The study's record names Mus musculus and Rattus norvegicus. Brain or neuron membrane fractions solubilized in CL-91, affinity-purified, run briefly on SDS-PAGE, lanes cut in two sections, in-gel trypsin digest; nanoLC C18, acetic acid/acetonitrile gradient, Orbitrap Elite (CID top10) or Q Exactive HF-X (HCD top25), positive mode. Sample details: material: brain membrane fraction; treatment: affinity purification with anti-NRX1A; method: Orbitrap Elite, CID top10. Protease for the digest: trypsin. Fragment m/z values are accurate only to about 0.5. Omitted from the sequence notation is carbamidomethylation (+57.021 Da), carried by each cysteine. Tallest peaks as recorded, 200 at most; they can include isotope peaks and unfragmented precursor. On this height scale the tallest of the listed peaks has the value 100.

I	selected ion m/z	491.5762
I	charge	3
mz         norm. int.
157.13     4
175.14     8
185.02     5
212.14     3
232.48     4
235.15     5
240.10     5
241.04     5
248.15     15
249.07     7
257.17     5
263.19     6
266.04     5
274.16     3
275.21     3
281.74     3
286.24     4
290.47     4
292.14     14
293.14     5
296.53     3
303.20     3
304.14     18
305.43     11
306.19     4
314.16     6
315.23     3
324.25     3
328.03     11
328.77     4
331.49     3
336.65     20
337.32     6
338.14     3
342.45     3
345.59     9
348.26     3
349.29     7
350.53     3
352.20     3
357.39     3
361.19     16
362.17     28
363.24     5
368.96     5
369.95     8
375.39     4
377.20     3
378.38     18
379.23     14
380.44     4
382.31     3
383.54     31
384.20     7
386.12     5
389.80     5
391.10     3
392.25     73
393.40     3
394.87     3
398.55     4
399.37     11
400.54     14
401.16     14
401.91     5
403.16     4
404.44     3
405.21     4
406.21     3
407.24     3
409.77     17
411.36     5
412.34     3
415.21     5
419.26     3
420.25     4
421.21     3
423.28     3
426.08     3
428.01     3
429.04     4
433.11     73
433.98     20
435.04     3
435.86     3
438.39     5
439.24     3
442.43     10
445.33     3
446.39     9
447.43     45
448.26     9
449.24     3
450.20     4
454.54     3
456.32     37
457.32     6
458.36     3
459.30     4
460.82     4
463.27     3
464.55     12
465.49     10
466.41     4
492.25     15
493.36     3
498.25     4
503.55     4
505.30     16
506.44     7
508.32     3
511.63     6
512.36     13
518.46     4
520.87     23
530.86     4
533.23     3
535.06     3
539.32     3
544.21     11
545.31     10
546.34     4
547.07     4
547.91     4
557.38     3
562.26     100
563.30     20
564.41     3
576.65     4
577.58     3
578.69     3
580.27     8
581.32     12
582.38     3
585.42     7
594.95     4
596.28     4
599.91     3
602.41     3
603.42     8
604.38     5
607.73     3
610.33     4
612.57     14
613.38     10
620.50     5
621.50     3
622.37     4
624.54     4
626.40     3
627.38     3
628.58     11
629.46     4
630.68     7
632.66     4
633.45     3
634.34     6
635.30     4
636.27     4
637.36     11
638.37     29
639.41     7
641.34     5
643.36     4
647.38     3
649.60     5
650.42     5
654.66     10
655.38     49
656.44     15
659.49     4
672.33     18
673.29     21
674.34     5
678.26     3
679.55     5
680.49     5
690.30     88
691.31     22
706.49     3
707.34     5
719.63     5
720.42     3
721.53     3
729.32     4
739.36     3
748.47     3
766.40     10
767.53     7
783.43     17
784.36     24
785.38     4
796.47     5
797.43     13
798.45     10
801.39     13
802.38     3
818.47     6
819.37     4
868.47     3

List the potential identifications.
QHLLYQQEEER
Conf.: high, 99%
Other contenders: none

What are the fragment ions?
562.26  y4
690.30  y5
433.11  y3
392.25  b6++
655.38  b5
447.43  b7-H2O++
456.32  b7++
362.17  b3-NH3
520.87  b8++
691.31  y5 iso1
673.29  y10++ or y5-NH3
563.30  y4 iso1
433.98  y3 iso1
304.14  y2
409.77  y6++
783.43  b6
361.19  b3-H2O
248.15  b2-H2O
656.44  b5 iso1
637.36  b5-H2O
544.21  y4-H2O
345.59  y5++
175.14  y1
363.24  b3-NH3 iso1

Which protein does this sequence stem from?
Protein piccolo (Pclo, Q9QYX7, Mus musculus), residues 3194 to 3204 (not unique: other genes encoding it, 1).

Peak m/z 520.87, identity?
The peak at m/z 520.87 is b8++: the first 8 residues (QHLLYQQE), charge 2+.

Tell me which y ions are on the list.
y1, y2, y3, y4, y5 and y6.

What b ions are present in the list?
b5, b6, b7 and b8.